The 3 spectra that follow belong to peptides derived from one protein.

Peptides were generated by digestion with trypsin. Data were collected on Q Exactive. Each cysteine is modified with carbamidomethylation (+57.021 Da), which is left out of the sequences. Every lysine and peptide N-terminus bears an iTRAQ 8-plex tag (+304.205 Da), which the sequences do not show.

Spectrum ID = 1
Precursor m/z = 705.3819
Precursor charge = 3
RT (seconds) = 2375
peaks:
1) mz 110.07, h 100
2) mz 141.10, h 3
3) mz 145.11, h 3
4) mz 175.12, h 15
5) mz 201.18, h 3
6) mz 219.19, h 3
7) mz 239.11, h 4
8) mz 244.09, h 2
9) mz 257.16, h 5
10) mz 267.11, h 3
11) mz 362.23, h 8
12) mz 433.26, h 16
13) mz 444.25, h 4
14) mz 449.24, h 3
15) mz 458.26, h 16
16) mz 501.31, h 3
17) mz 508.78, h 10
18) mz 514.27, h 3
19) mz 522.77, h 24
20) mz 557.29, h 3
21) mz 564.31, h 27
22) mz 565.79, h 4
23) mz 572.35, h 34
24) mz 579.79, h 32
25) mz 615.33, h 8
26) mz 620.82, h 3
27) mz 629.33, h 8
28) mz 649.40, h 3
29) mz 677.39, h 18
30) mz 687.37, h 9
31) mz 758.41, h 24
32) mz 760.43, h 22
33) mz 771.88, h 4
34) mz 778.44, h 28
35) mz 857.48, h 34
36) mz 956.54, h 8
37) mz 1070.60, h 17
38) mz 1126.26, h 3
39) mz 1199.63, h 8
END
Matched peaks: 175.12 = y1 +R; 501.31 = y5; 572.35 = y6 +A; 687.37 = y7 +D; 758.41 = y8 +A; 857.48 = y9 +V; 956.54 = y10 +V; 1070.60 = y11 +N; 1199.63 = y12 +E; 362.23 = b1 +G; 433.26 = b2 +A; 564.31 = b3 +M; 677.39 = b4 +L; 778.44 = b5 +T; 458.26 = b6²⁺ +H; 522.77 = b7²⁺ +E; 579.79 = b8²⁺ +N; 629.33 = b9²⁺ +V; 771.88 = b12²⁺ +VAD; 257.16 = y2-NH3; 760.43 = b5-H2O; 449.24 = b6-H2O²⁺; 620.82 = b9-NH3²⁺; 649.40 = a4; 239.11 = internal TH; 244.09 = internal EN; 110.07 = immonium H
Sequences that fit:
#1 GAMLTHENVVADAAGVVR [99%]

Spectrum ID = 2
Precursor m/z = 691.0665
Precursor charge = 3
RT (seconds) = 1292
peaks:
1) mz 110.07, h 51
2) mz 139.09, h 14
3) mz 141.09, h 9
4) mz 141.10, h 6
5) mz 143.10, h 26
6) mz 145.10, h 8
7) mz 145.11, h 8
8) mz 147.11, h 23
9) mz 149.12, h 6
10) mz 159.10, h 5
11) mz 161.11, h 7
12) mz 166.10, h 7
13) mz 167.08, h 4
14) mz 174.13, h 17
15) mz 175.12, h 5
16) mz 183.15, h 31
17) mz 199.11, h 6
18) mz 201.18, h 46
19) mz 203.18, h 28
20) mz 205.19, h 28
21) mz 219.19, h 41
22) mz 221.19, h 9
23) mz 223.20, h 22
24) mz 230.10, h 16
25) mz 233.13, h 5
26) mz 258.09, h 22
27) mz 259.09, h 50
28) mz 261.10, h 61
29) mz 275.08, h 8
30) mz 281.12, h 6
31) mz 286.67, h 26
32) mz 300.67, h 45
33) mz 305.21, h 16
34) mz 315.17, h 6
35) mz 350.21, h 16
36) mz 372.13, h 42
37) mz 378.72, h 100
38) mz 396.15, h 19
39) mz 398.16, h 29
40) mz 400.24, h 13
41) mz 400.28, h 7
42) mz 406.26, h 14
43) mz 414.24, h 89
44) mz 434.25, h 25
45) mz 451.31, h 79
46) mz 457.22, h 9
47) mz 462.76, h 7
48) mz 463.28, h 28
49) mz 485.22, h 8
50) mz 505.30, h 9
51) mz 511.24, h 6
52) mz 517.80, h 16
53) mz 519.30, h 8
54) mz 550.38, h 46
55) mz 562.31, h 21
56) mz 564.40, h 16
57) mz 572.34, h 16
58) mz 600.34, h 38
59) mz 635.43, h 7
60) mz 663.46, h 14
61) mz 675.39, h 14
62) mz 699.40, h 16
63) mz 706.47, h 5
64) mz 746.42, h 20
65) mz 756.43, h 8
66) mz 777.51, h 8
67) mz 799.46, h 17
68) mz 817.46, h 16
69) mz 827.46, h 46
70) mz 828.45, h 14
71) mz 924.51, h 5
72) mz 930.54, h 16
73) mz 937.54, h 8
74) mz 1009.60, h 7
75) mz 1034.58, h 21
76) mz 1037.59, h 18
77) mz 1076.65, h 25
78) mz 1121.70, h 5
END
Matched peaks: 451.31 = y1 +K; 550.38 = y2 +V; 663.46 = y3 +I; 777.51 = y4 +N; 937.54 = y5 +C; 1034.58 = y6 +P; 517.80 = y6²⁺; 406.26 = b1 +T; 463.28 = b2 +G; 600.34 = b3 +H; 300.67 = b3²⁺; 699.40 = b4 +V; 350.21 = b4²⁺; 756.43 = b5 +G; 378.72 = b5²⁺; 827.46 = b6 +A; 414.24 = b6²⁺; 924.51 = b7 +P; 462.76 = b7²⁺; 1037.59 = b8 +I; 519.30 = b8²⁺; 572.34 = a3; 799.46 = a6; 1009.60 = a8; 230.10 = internal PC-CO; 258.09 = internal PC; 275.08 = internal CN; 372.13 = internal PCN; 485.22 = internal IPCN; 110.07 = immonium H; 305.21 = cleaved tag
Sequences that fit:
#1 TGHVGAPIPCNIVK [99%]

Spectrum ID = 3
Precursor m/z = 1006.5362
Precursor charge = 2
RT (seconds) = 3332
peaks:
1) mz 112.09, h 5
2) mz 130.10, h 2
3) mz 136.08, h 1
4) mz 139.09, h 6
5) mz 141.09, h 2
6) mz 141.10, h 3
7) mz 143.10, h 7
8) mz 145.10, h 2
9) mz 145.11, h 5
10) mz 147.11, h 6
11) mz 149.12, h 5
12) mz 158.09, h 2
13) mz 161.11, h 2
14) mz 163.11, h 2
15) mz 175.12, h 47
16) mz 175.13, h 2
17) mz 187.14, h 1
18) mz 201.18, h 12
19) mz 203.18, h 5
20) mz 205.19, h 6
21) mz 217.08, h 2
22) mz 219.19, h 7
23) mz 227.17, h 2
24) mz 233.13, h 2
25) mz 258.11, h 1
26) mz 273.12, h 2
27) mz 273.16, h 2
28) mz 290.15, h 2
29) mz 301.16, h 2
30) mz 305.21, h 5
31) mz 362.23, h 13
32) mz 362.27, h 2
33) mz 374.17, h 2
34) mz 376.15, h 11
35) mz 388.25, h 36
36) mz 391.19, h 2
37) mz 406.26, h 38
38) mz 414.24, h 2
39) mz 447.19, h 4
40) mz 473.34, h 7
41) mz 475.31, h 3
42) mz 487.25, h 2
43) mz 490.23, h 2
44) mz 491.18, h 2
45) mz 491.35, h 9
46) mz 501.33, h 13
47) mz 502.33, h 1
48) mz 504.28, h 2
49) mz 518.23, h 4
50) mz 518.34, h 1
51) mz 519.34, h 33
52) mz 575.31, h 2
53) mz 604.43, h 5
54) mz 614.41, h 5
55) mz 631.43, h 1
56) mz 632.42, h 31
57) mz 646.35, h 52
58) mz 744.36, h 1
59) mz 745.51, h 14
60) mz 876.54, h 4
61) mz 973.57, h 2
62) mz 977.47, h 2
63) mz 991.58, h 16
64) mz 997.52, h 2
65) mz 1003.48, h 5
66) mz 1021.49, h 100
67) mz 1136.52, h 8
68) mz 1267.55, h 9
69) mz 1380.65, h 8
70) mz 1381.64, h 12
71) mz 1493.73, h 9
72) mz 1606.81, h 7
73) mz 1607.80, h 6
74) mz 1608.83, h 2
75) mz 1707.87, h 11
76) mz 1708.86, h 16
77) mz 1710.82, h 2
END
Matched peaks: 175.12 = y1 +R; 290.15 = y2 +D; 391.19 = y3 +T; 504.28 = y4 +L; 575.31 = y5 +A; 646.35 = y6 +A; 1021.49 = y9 +PYD; 1136.52 = y10 +D; 1267.55 = y11 +M; 1380.65 = y12 +L; 1493.73 = y13 +I; 1606.81 = y14 +I; 406.26 = b1 +T; 519.34 = b2 +I; 632.42 = b3 +I; 745.51 = b4 +L; 876.54 = b5 +M; 991.58 = b6 +D; 158.09 = y1-NH3; 273.12 = y2-NH3; 374.17 = y3-NH3; 487.25 = y4-NH3; 744.36 = y7-NH3; 1003.48 = y9-H2O; 501.33 = b2-H2O; 614.41 = b3-H2O; 973.57 = b6-H2O; 491.35 = a2; 604.43 = a3; 997.52 = precursor-H2O²⁺; 217.08 = internal TD; 227.17 = internal II; 258.11 = internal DAA; 376.15 = internal DPY; 447.19 = internal PYDA; 491.18 = internal DPYD; 518.23 = internal PYDAA; 112.09 = immonium R-NH3; 136.08 = immonium Y; 305.21 = cleaved tag
Sequences that fit:
#1 TIILMDPYDAALTDR [99%]

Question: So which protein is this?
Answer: Long-chain-fatty-acid--CoA ligase (A0A5J6BAJ3).

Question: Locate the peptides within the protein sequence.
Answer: TIILMDPYDAALTDR (208-222), GAMLTHENVVADAAGVVR (270-287), TGHVGAPIPCNIVK (462-475).

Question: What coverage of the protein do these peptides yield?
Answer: Out of 682 residues, 47; that is 7%.